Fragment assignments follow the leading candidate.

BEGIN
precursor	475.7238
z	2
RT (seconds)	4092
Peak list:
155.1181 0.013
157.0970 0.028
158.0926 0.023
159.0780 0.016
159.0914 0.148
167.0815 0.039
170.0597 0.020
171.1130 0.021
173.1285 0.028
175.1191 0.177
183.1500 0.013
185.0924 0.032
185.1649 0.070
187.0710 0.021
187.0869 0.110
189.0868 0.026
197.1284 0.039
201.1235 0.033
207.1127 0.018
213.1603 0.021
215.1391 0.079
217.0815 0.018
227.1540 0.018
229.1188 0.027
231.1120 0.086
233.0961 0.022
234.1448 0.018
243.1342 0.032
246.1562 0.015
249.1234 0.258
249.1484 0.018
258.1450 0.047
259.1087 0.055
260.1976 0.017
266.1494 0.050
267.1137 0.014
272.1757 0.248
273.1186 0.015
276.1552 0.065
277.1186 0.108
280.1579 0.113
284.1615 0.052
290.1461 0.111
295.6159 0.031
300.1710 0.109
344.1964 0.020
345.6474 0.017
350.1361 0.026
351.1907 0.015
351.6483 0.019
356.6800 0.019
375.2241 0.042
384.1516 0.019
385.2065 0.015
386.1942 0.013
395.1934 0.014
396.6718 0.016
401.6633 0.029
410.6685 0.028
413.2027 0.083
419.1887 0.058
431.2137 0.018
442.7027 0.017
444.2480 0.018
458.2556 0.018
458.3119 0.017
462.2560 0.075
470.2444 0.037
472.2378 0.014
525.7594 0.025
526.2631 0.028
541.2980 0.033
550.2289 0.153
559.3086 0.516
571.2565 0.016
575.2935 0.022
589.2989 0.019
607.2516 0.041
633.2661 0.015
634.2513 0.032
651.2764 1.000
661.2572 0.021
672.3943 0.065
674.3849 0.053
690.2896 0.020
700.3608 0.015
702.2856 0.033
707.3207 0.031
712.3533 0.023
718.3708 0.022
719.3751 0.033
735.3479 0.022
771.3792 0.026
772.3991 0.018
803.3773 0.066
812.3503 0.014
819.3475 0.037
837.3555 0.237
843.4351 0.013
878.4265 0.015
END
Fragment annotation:
y1	175.1191
y2	290.1461
y3	419.1887
y4	550.2289
y5	651.2764
y6	837.3555
b2	300.1710
y1-NH3	158.0926
y2-NH3	273.1186
y5-H2O	633.2661
y5-NH3	634.2513
y6-H2O	819.3475
y6-NH3(2+)	410.6685
a2	272.1757
int TM	233.0961
Imm-W	159.0914
Peptide call: LWTMEDR (99%)
Chemical formula: C41H63N11O13S
Theoretical neutral mass: 949.4328 Da
Explained intensity: 41%
Bonds covered: 6 of 6
Source protein: SoxAX cytochrome complex subunit A (aq_1807, O67673)
Protein positions: 203-209
Probably mixed in: EFIPSVEK (2+), giving y2 276.1552, b2 277.1186, y3 375.2241, y4 462.2560, y5 559.3086, y6 672.3943

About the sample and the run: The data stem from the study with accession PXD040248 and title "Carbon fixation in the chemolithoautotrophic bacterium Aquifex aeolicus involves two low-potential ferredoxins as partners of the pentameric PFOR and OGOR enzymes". Source species: Aquifex aeolicus. Sample conditions: strain: VF5; material: cells; medium: SME mineral medium with thiosulfate under H2/CO2; time: late exponential phase; extract: total protein extract (5% SDS), S-Trap digestion. Peptides were produced with trypsin as the protease. Instrument: Q Exactive, HCD.